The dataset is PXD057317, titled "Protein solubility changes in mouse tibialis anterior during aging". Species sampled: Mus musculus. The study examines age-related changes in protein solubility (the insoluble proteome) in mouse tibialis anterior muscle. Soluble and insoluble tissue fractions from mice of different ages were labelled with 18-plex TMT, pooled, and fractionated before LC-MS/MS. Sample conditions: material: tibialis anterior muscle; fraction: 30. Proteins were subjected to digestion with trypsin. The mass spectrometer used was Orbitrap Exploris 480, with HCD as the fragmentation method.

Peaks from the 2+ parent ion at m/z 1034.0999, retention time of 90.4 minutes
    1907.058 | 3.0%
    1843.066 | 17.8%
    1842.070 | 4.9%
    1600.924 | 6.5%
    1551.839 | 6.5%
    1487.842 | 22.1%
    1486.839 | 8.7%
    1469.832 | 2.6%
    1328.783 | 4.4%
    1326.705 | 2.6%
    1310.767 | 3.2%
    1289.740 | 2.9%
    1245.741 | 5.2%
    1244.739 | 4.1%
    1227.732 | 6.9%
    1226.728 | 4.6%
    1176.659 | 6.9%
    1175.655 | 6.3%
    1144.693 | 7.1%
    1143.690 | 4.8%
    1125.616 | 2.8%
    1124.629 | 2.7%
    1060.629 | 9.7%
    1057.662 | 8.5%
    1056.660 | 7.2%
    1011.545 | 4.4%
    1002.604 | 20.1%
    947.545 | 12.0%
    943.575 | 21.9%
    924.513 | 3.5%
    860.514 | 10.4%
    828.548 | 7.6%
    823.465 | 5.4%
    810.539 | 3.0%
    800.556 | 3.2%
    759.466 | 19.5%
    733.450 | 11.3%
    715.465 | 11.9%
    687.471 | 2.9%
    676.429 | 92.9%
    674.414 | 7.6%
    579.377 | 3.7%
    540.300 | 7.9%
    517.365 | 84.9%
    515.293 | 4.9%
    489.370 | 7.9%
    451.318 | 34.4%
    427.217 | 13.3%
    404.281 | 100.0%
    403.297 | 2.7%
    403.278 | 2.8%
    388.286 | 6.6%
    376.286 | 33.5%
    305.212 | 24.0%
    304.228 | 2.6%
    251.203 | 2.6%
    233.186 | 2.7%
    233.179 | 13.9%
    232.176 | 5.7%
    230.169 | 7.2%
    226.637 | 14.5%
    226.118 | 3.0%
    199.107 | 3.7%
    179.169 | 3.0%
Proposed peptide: (+304.21)-VLPTIDLSTM(+15.99)PQK(+304.21)
Assignment confidence: very strong, 99%
Molecular formula: C80[13C]14H161N17[15N]4O27S; Mass error: -4.4 ppm; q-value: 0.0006; Neutral mass: 2066.185 Da
Fragment assignments: 199.107 PT internal, 226.118 PQ internal, 305.212 cleaved tag, 376.286 a1, 404.281 b1, 427.217 PTID internal, 451.318 y1, 489.370 a2, 517.365 b2, 540.300 PTIDL internal, 579.377 y2, 676.429 y3, 687.471 a4, 715.465 b4, 759.466 y4-CH4SO, 800.556 a5, 810.539 b5-H2O, 823.465 y4, 828.548 b5, 860.514 y5-CH4SO, 924.513 y5, 943.575 b6, 947.545 y6-CH4SO, 1011.545 y6, 1056.660 b7, 1057.662 b7 13C, 1060.629 y7-CH4SO, 1124.629 y7, 1143.690 b8, 1175.655 y8-CH4SO, 1176.659 y8-CH4SO 13C, 1226.728 b9-H2O, 1244.739 b9, 1245.741 b9 13C, 1486.839 y11-CH4SO